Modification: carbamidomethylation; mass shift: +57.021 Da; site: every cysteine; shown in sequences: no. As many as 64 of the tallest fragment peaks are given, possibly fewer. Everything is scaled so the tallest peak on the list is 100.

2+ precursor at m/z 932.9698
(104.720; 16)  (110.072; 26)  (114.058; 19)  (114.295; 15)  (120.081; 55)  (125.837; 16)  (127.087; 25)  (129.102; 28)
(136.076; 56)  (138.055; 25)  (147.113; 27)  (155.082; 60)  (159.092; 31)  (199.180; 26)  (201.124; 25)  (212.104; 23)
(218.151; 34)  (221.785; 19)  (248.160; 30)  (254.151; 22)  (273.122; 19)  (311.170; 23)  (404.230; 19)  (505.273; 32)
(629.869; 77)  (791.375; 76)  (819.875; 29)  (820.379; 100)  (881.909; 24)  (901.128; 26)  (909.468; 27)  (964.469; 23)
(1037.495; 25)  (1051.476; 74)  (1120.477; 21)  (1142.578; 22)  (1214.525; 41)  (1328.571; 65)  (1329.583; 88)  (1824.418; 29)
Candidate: LLGPGVNYSGCQ(deam)ITWAK
Reliability: 0.99
Modified residues: deamidation on Q12
Elemental formula: C84H129N21O25S
Mass error: +3.3 ppm
Cleavages seen: 9 of 16
Source protein: Signal transducer and activator of transcription 3 (STAT3, P40763)
Location: 532-548
Measured neutral mass: 1863.925 Da
Order not fixed by the main ion series: P4-V6, N7-Y8, G10-I13
What each peak is: 1329.583 is y11 isotope; 791.375 is y14²⁺; 1051.476 is y9; 1328.571 is y11; 136.076 is imm(Y); 218.151 is y2; 505.273 is y4; 159.092 is imm(W); 819.875 is y15²⁺; 129.102 is y1-H2O; 147.113 is y1; 199.180 is a2; 201.124 is y2-NH3; 212.104 is internal GPG; 964.469 is y8; 311.170 is internal GPGV; 254.151 is internal PGV; 404.230 is y3

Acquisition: Taxonomy: Homo sapiens. Sample details: material: formalin-fixed paraffin-embedded tumor tissue; clinical group: diffuse large B-cell lymphoma; mixed: patient tumor and super-SILAC cell line standard; extract: tryptic peptides, strong anion exchange fractionation. Digested with trypsin. Dissociation method: HCD.